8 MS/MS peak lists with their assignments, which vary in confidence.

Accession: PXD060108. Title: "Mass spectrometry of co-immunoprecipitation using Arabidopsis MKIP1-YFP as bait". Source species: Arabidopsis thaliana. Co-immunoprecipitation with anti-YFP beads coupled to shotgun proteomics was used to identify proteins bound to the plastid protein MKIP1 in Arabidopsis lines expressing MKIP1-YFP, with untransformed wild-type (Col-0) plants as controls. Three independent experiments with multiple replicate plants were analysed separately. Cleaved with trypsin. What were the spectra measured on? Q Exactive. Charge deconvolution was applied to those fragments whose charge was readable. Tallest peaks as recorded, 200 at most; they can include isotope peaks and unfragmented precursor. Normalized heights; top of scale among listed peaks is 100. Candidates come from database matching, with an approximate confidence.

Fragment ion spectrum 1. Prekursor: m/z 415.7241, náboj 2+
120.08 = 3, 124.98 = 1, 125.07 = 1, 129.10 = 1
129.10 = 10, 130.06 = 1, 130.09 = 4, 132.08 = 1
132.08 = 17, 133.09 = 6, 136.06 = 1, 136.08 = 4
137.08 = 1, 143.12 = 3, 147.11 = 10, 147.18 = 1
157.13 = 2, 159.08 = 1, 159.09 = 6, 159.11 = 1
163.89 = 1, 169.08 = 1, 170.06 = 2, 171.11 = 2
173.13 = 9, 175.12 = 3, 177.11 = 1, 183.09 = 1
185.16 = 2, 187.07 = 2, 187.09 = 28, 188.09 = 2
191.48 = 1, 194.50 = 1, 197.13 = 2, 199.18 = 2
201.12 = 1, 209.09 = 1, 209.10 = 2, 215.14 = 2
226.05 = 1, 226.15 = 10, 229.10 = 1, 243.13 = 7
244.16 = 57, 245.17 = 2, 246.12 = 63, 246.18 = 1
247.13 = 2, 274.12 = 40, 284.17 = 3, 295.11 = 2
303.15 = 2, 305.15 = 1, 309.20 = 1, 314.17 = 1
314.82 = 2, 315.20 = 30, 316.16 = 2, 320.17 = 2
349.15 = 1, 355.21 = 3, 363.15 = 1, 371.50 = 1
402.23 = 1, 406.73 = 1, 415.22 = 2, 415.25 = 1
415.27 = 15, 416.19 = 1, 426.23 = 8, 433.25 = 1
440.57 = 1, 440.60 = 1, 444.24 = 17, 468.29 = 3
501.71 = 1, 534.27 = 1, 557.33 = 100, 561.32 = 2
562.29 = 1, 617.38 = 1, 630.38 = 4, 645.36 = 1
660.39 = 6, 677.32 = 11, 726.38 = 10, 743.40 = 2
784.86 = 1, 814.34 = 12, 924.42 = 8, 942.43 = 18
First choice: SWIEAPK (0.99)
Identified fragments:
* 129.10 = y1-H2O
* 130.09 = y1-NH3
* 147.11 = y1
* 159.09 = imm. W
* 215.14 = IE-CO internal
* 226.15 = y2-H2O
* 243.13 = IE internal
* 244.16 = y2
* 245.17 = y2 13C
* 246.12 = a2
* 247.13 = a2 13C
* 274.12 = b2
* 314.17 = IEA internal
* 315.20 = y3
* 426.23 = y4-H2O
* 444.24 = y4
* 557.33 = y5
* 726.38 = y6-NH3
* 743.40 = y6

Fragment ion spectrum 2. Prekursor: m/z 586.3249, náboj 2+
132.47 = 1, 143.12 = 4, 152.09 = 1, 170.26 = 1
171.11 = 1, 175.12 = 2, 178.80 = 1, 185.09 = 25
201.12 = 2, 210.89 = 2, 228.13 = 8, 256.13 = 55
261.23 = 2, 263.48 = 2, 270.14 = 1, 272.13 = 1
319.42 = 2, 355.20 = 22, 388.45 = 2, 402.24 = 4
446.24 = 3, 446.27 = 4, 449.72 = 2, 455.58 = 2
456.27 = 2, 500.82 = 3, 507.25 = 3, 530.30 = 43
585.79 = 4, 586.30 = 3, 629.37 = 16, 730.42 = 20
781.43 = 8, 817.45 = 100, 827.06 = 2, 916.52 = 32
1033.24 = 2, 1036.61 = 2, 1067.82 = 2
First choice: [+42.0106]-AAAVSTVGAINR (0.99)
Identified fragments:
* 143.12 = AV-CO internal
* 171.11 = AV internal
* 175.12 = y1
* 185.09 = b2
* 201.12 = TV internal
* 228.13 = a3
* 256.13 = b3
* 272.13 = y2-NH3
* 355.20 = b4
* 402.24 = y3
* 530.30 = y5
* 629.37 = y6
* 730.42 = y7
* 817.45 = y8
* 916.52 = y9

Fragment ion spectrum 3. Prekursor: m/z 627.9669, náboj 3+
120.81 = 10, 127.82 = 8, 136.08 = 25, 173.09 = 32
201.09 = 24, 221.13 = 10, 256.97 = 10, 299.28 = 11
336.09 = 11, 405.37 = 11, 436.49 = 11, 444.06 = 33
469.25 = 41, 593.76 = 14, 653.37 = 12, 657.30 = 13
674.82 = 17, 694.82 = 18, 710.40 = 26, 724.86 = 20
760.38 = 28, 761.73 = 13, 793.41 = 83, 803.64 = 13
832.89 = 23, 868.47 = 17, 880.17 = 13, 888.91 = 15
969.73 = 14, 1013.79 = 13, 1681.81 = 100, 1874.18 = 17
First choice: AEYAVDHNNGTGALFFR (0.90)
Identified fragments:
* 136.08 = imm. Y
* 173.09 = a2
* 201.09 = b2
* 469.25 = y3
* 653.37 = y5
* 674.82 = y12 2+
* 710.40 = y6
* 832.89 = y15-NH3 2+
* 868.47 = y8
* 1681.81 = y15

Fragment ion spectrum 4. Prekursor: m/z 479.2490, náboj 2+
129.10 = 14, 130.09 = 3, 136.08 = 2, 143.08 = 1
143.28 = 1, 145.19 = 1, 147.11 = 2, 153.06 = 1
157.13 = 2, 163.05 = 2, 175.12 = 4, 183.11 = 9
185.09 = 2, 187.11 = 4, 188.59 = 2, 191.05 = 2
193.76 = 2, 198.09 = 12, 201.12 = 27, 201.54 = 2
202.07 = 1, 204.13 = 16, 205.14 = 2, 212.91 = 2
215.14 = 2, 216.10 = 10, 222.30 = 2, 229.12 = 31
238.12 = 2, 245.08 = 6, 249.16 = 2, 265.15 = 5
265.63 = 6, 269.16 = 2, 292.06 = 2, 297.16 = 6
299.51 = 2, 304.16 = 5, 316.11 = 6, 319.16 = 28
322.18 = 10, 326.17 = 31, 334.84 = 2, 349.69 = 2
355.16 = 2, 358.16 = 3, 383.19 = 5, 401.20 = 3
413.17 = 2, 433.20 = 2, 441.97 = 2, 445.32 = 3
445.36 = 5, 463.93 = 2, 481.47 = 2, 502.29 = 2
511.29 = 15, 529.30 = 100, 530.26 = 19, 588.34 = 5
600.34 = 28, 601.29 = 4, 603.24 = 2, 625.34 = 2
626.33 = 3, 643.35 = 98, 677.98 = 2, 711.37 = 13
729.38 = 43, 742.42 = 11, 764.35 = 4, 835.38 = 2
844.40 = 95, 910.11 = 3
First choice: IDEAPLDGK (0.99)
Identified fragments:
* 129.10 = y1-H2O
* 130.09 = y1-NH3
* 147.11 = y1
* 187.11 = y2-NH3
* 201.12 = a2
* 204.13 = y2
* 205.14 = y2 13C
* 229.12 = b2
* 245.08 = DE internal
* 265.15 = y5 2+
* 316.11 = DEA internal
* 319.16 = y3
* 326.17 = PLD internal
* 358.16 = b3
* 383.19 = PLDG internal
* 413.17 = DEAP internal
* 511.29 = y5-H2O
* 529.30 = y5
* 600.34 = y6
* 711.37 = y7-H2O
* 729.38 = y7
* 844.40 = y8

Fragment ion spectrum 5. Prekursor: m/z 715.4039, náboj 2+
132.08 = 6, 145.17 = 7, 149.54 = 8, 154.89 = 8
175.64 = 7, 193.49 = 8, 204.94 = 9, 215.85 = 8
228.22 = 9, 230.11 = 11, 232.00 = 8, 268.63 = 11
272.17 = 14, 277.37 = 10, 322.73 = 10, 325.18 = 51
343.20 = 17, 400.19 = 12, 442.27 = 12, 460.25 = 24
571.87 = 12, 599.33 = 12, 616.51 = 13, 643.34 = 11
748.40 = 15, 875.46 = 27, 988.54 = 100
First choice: LTQVLQSSLGGQAK (0.90)
Identified fragments:
* 230.11 = TQ internal
* 325.18 = b3-H2O
* 343.20 = b3
* 442.27 = b4
* 460.25 = y5
* 599.33 = y12-H2O 2+
* 643.34 = y7-NH3
* 875.46 = y9
* 988.54 = y10

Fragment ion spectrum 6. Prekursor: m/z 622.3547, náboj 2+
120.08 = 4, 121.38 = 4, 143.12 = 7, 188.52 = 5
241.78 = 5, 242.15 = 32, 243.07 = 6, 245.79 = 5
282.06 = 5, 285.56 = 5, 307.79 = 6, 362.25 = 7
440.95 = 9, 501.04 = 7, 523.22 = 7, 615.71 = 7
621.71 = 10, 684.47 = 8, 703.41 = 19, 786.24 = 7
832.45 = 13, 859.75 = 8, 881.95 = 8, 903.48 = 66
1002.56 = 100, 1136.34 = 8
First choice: LQVAESVLTQR (0.90)
Identified fragments:
* 242.15 = b2
* 703.41 = y6
* 832.45 = y7
* 903.48 = y8
* 1002.56 = y9

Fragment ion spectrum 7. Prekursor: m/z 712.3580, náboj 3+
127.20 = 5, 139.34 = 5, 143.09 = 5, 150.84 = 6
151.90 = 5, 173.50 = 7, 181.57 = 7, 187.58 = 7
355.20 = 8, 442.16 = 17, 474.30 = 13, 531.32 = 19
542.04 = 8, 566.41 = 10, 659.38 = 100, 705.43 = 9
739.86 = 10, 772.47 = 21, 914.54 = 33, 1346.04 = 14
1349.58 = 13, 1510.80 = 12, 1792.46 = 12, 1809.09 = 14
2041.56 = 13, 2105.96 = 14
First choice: VTEEGSQASSSSAAAIQGLSVR (0.60); alternatively another sequence or form (0.40)
Identified fragments:
* 474.30 = y4
* 531.32 = y5
* 659.38 = y6
* 772.47 = y7
* 914.54 = y9

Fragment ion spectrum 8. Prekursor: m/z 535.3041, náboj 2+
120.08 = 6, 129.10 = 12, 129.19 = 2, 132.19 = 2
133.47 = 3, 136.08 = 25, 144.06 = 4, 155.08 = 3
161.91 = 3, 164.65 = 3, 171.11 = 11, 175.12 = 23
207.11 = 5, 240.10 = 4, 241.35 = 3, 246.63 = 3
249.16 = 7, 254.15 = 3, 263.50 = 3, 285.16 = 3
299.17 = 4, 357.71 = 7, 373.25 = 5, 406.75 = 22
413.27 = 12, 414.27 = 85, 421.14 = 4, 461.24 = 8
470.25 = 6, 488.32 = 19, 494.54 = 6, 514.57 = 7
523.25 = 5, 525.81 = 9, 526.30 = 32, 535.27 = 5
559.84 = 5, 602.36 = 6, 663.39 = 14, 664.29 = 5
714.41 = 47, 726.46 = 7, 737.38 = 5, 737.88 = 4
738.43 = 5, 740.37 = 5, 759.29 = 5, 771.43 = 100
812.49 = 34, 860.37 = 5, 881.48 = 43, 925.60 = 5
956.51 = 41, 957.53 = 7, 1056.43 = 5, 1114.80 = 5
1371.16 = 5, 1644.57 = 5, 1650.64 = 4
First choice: IGQGPESLLR (0.99)
Identified fragments:
* 155.08 = GP internal
* 171.11 = b2
* 175.12 = y1
* 299.17 = b3
* 357.71 = y6 2+
* 470.25 = y9-NH3 2+
* 488.32 = y4
* 526.30 = precursor-H2O 2+
* 714.41 = y6
* 771.43 = y7
* 881.48 = y8-H2O
* 956.51 = y9